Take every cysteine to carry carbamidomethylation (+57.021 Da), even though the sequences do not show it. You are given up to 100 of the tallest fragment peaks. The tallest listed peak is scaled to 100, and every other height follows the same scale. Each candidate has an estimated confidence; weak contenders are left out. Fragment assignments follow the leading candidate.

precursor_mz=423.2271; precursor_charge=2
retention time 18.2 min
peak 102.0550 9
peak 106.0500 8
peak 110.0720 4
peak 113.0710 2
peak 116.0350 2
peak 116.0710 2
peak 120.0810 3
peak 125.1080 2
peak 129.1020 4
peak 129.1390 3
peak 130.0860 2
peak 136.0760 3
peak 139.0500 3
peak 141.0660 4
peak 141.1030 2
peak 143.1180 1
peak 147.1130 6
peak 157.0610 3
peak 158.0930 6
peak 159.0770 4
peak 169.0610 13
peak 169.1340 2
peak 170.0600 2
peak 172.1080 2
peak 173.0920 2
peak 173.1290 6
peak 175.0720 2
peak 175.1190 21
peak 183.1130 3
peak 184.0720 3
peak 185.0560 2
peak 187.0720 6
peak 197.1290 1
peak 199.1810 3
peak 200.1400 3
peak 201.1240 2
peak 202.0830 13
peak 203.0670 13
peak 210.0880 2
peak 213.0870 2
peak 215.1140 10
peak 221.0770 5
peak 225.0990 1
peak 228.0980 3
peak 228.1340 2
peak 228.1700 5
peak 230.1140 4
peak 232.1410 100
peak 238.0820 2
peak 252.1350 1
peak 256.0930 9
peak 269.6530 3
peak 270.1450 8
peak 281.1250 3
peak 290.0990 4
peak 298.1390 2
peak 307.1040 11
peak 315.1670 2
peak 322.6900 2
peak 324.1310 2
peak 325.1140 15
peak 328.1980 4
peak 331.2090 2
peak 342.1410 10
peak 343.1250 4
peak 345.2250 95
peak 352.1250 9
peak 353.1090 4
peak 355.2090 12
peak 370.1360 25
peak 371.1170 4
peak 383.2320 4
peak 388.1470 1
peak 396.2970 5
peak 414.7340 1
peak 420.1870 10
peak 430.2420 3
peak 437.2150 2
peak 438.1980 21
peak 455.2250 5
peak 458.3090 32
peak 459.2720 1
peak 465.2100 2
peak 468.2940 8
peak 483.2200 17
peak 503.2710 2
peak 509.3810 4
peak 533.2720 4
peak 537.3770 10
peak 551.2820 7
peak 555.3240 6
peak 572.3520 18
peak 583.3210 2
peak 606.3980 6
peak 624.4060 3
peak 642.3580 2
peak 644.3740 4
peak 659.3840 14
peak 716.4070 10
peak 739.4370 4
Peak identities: 175.12 = y1+ +R; 232.14 = y2+ +G; 345.23 = y3+ +I; 458.31 = y4+ +I; 572.35 = y5+ +N; 659.38 = y6+ +S; 716.41 = y7+ +G; 187.07 = b2+ +EG; 388.15 = b4+ +SN; 158.09 = y1-NH3+; 215.11 = y2-NH3+; 328.20 = y3-NH3+; 555.32 = y5-NH3+; 642.36 = y6-NH3+; 169.06 = b2-H2O+; 256.09 = b3-H2O+; 370.14 = b4-H2O+; 371.12 = b4-NH3+; 483.22 = b5-H2O+; 102.06 = a1+; 159.08 = a2+; 184.07 = int. SN-H2O; 200.14 = int. NI-CO; 202.08 = int. SN; 228.13 = int. NI; 315.17 = int. SNI
Proposed sequence: EGSNIIGR
Conf.: 0.99
Mass error: -0.7 ppm; Cleavages seen: 7 of 7; Source protein: FHA domain-containing protein FhaA (fhaA, P71590); Position in protein: 452-459; Order not fixed by the main ion series: none

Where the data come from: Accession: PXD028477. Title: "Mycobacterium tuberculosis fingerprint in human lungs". Organisms in this study: Homo sapiens and Mycobacterium tuberculosis H37Rv. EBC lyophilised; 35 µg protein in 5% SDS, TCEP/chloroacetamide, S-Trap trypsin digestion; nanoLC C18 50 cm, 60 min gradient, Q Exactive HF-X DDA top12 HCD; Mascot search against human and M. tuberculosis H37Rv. Conditions of this sample: material: exhaled breath condensate; extract: total protein, trypsin digest. Peptides were produced with trypsin as the protease. Analysis was carried out on Q Exactive HF-X.